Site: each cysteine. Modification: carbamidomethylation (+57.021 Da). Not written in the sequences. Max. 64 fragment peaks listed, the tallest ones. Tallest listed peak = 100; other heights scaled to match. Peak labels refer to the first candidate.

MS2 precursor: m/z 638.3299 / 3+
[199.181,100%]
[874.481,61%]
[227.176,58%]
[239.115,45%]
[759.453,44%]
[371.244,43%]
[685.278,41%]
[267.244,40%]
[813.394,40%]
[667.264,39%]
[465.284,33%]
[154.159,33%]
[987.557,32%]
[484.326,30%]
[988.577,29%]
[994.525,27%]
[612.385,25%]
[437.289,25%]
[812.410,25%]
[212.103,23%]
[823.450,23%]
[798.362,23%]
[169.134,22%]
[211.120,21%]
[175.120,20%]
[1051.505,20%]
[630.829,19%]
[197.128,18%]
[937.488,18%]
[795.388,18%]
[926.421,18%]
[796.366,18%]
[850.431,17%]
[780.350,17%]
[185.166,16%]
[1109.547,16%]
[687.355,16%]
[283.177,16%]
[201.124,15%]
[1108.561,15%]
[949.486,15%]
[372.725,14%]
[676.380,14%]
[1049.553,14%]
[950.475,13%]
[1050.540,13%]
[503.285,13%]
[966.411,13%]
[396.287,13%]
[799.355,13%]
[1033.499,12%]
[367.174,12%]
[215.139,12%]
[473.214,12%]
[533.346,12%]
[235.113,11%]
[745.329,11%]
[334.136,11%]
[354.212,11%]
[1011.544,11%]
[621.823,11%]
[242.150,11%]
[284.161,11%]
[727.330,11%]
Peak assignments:
y1 +R: 175.120
y3 +PV: 371.244
y4 +L: 484.326
y5 +Q: 612.385
y6 +F: 759.453
y7 +D: 874.481
y8 +L: 987.557
b2 +TH: 239.115
b3 +Q: 367.174
b6 +CGT: 685.278
b7 +I: 798.362
b8 +Q: 926.421
y3-NH3: 354.212
b6-H2O: 667.264
b6-H2O²⁺: 334.136
b7-H2O: 780.350
a2: 211.120
Best candidate: THQCGTIQLDFQLPVR
Match confidence: 99%
Calculated mass: 1911.9625 Da | Error: +2.8 ppm | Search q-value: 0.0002 | Neutral mass: 1911.968 Da | Order not shown by the fragments: T1-H2, C4-T6, P14-V15

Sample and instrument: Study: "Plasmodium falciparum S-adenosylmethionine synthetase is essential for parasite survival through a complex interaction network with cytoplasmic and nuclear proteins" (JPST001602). Conditions of this sample: organism: Plasmodium falciparum; strain: NF54; extract: streptavidin pull-down of biotinylated proteins; method: nanoLC-MS/MS Orbitrap Exploris 480 DDA positive mode. Protease for the digest: trypsin. Precursor fragmentation: HCD.